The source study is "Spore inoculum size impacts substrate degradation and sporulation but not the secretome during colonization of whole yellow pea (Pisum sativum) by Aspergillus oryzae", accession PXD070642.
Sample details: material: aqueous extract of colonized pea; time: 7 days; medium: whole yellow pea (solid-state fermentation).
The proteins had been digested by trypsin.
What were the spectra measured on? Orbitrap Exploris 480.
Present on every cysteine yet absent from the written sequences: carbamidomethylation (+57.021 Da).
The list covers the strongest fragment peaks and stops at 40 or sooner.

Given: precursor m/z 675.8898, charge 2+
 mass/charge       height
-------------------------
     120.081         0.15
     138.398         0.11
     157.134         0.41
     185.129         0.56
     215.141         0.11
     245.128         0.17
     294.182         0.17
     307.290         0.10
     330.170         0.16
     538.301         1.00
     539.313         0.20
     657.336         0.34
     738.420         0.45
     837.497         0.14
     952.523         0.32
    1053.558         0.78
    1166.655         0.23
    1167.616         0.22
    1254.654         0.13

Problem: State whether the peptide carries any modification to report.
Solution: No, none to report.

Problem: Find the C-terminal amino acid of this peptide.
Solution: Lysine, symbol K.

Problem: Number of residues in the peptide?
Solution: 12 amino acid residues.

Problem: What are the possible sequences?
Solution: {"LAITDVSLPFFK": "99%"}

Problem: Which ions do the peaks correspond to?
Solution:
120.081  immonium F
157.134  a2
185.129  b2
215.141  IT internal
245.128  PF internal
294.182  y2
538.301  y4
738.420  y6
837.497  y7
952.523  y8
1053.558  y9
1166.655  y10

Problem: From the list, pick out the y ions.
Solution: y2, y4, y6, y7, y8, y9 and y10.

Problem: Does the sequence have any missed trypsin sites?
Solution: None were missed.

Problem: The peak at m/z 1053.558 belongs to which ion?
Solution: You are looking at y9 at m/z 1053.558, which corresponds to the last 9 residues (TDVSLPFFK), charge 1+.